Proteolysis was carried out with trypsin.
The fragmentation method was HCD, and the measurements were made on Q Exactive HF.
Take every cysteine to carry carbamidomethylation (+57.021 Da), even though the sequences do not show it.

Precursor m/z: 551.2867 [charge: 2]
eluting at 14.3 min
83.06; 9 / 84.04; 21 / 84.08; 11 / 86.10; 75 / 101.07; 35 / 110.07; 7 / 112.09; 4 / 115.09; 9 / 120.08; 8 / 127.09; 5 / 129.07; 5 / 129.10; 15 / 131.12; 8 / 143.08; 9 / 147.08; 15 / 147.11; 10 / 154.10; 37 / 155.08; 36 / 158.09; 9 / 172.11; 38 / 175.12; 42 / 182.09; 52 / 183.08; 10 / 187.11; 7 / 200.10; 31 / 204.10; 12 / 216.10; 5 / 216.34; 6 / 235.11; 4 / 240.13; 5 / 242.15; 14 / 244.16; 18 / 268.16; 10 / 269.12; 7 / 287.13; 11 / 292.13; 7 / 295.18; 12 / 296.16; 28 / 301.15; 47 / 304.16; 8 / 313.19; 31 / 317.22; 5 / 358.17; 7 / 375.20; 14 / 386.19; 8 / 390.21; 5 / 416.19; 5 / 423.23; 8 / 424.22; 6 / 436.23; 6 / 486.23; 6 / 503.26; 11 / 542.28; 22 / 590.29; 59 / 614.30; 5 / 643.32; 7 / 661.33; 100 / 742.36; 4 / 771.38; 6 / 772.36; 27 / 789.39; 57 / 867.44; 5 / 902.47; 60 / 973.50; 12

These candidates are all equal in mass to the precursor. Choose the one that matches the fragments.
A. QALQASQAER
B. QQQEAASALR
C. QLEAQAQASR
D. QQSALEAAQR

A, QALQASQAER. Series b and y, matched ions: 11 for A, 3 for B, 3 for C and 3 for D.

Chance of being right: 0.99
Annotation:
  84.04 E-H2O immonium
  86.10 L/I immonium
  101.07 a1+
  112.09 R-NH3 immonium
  158.09 y1-NH3+
  172.11 a2+
  175.12 y1+
  182.09 b2-H2O+
  183.08 b2-NH3+
  200.10 b2+
  216.10 int SQ
  242.15 int LQ
  287.13 y2-NH3+
  295.18 b3-H2O+
  296.16 b3-NH3+
  304.16 y2+
  313.19 b3+
  358.17 y3-NH3+
  375.20 y3+
  386.19 y7-H2O++
  423.23 b4-H2O+
  424.22 b4-NH3+
  486.23 y4-NH3+
  503.26 y4+
  542.28 prec-H2O++
  590.29 y5+
  643.32 y6-H2O+
  661.33 y6+
  771.38 y7-H2O+
  772.36 y7-NH3+
  789.39 y7+
  902.47 y8+
  973.50 y9+